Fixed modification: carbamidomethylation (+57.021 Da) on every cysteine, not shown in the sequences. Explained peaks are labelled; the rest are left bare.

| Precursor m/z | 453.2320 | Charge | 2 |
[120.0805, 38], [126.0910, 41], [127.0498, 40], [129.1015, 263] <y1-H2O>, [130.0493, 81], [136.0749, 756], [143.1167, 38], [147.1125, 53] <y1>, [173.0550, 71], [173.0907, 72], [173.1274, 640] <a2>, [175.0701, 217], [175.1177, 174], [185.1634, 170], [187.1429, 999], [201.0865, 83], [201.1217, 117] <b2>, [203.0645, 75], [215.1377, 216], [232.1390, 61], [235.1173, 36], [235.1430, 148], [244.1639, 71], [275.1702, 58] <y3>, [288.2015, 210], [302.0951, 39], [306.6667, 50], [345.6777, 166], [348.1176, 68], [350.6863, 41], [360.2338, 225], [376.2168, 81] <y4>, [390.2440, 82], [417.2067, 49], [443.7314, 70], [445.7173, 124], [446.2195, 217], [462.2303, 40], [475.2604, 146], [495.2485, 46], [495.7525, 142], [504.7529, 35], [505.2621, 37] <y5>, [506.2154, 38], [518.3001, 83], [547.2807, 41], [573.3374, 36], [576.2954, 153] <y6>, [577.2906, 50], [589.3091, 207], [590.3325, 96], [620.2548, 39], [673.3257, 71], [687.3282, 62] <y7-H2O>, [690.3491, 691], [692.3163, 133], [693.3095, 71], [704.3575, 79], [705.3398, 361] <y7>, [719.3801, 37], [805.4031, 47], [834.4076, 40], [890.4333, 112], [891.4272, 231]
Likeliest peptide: SLEAETGAK
Assignment confidence: 0.99
Elemental formula: C37H64N10O16
Monoisotopic mass: 904.4502 Da
Precursor mass error: -0.8 ppm
Explained intensity: 20%
Cleavages seen: 6 of 8
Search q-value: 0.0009
Order not shown by the fragments: S1-L2, G7-A8

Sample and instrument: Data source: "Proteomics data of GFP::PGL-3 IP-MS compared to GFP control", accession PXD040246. Sampled organism(s): Caenorhabditis elegans. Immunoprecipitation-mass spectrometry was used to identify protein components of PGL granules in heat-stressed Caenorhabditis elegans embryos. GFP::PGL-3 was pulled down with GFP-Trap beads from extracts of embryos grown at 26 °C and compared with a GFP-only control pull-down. Recorded for this sample: material: embryos; treatment: heat stress (26 °C); extract: GFP-Trap immunoprecipitation. Digestion enzyme: trypsin. Instrument and fragmentation method: Orbitrap Exploris 480, HCD.